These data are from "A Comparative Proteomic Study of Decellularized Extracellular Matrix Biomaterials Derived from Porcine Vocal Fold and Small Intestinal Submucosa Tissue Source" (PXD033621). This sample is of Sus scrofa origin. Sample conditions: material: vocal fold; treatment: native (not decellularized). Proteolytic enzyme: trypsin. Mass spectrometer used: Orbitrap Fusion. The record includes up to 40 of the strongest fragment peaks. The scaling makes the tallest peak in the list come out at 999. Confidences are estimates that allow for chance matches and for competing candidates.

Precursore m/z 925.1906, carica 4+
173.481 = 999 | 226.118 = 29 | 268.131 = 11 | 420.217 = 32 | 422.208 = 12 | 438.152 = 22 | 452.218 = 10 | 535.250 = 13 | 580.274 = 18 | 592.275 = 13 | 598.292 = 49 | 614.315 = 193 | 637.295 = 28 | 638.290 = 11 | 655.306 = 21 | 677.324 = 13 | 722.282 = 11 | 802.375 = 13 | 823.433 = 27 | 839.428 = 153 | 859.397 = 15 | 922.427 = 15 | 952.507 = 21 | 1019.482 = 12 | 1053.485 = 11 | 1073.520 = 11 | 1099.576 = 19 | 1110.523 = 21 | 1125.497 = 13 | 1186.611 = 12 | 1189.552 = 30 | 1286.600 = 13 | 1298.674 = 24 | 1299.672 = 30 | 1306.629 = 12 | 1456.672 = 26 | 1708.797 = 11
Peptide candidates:
1) TGDAGPVGPP[Oxidation]GPP[Oxidation]GPP[Oxidation]GPPGPPSGGFDFSFLPQP[Oxidation]PQEK: 0.35
2) something else: 0.65
Precursor neutral mass: 3696.733 Da
Annotated peaks: 226.118: internal-AGP | 268.131: internal-GPP[Oxidation] | 420.217: y7 2+ | 535.250: internal-PP[Oxidation]GPP[Oxidation]G | 580.274: b7-H2O | 614.315: y5 | 637.295: b8-H2O | 655.306: b8 | 839.428: y7 | 922.427: b11 | 952.507: y8 | 1019.482: b12 | 1099.576: y9 | 1186.611: y10 | 1189.552: b14 | 1286.600: b15 | 1456.672: b17